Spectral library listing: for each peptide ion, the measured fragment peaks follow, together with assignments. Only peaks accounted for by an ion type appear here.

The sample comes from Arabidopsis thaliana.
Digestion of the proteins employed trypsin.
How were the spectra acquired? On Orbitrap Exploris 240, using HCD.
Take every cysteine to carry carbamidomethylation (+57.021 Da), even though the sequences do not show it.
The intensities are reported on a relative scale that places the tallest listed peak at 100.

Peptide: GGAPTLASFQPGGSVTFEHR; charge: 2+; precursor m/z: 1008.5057
171.113 5 PT-28 internal
175.119 13 y1
181.098 8 PT-18 internal
199.108 8 PT internal
312.181 18 y2
366.176 7 b5-18
383.229 11 APTL internal
384.186 5 b5
469.274 6 a6
470.265 5 PTLAS internal
479.265 10 b6-18
497.271 9 b6
550.301 8 b7-18
568.314 9 b7
588.284 5 y4
655.338 5 b8
689.332 5 y5
912.442 7 b10-18
915.958 5 y17^2
930.461 5 b10
989.486 5 y9
1086.535 100 y10
1197.569 7 y11-17
1214.599 21 y11
1361.670 14 y12
1448.700 29 y13
1519.731 19 y14
ID confidence: 99%